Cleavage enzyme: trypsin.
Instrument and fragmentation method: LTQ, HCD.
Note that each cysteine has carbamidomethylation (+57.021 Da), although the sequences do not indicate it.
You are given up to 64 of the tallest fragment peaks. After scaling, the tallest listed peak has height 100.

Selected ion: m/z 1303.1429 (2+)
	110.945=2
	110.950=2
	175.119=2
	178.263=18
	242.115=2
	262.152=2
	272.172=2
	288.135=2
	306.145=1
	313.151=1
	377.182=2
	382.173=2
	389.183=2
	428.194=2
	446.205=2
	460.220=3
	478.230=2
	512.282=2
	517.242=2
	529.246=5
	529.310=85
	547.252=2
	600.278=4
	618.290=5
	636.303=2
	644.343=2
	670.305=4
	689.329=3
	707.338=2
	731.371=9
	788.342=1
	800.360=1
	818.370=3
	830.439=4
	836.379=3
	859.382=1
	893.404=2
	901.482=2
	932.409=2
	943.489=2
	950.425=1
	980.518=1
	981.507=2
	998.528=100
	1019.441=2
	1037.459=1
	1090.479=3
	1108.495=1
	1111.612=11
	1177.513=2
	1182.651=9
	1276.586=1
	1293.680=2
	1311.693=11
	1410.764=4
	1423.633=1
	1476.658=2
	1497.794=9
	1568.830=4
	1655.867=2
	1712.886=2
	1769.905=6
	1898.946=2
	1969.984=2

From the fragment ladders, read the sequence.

Precursor m/z 1303.1429, charge 2+, neutral mass 2604.271 Da.

Starting from water plus a proton (19.018), the y series reads from the C-terminus:
y1 175.119: +156.101 = R
y2 262.152: +87.033 = S
y 529.310: +267.158 = residues not identified by this step
y 644.343: +115.033 = D
y 731.371: +87.028 = S
y 830.439: +99.068 = V
y 901.482: +71.043 = A
y 998.528: +97.046 = P
y 1111.612: +113.084 = L/I
y 1182.651: +71.039 = A
y 1311.693: +129.042 = E
y 1410.764: +99.071 = V
y 1497.794: +87.030 = S
y 1568.830: +71.036 = A
y 1655.867: +87.037 = S
y 1712.886: +57.019 = G
y 1769.905: +57.019 = G
y 1898.946: +129.041 = E
y 1969.984: +71.038 = A
MH+ minus the last y ion: 635.29 = residues not identified by this step

b ions: N-terminus first, starting mass one proton (1.007):
b 478.230: +477.223 = residues not identified by this step
b 636.303: +158.073 = perhaps A + S, or G + T (order unknown)
b 707.338: +71.035 = A
b 836.379: +129.041 = E
b 893.404: +57.025 = G
b 950.425: +57.021 = G
b 1037.459: +87.034 = S
b 1108.495: +71.036 = A
b 1423.633: +315.138 = perhaps E + W (order unknown)

The steps fix <gap 477.223><gap 158.073>AEGGSASVEALPAVSD<gap 267.158>SR, where a mass stands for residues that they leave open. Any L could be I.

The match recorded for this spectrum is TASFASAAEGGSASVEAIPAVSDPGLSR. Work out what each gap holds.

The gap of 477.223 is TASFA, calculated 477.222.
The gap of 158.073 is SA, calculated 158.069.
The gap of 267.158 is PGL, calculated 267.158.
The whole peptide comes to 2604.267 Da, against 2604.271 measured.

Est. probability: 99%
Assigned peaks:
- y1, 175.119
- b3-H2O, 242.115
- y2, 262.152
- internal-ASF-H2O, 288.135
- internal-ASF, 306.145
- internal-ASFA, 377.182
- b4-H2O, 389.183
- b5-H2O, 460.220
- b5, 478.230
- y5-NH3, 512.282
- y5, 529.310
- b6-H2O, 547.252
- b7-H2O, 618.290
- b7, 636.303
- y6, 644.343
- b8-H2O, 689.329
- b8, 707.338
- y7, 731.371
- b9-H2O, 818.370
- y8, 830.439
- b9, 836.379
- b10, 893.404
- y9, 901.482
- b11-H2O, 932.409
- b11, 950.425
- y10-H2O, 980.518
- y10-NH3, 981.507
- y10, 998.528
- b12-H2O, 1019.441
- b12, 1037.459
- b13-H2O, 1090.479
- b13, 1108.495
- y11, 1111.612
- b14-H2O, 1177.513
- y12, 1182.651
- b15-H2O, 1276.586
- y13-H2O, 1293.680
- y13, 1311.693
- y14, 1410.764
- b16, 1423.633
- b17-H2O, 1476.658
- y15, 1497.794
- y16, 1568.830
- y17, 1655.867
- y18, 1712.886
- y19, 1769.905
- y20, 1898.946
- y21, 1969.984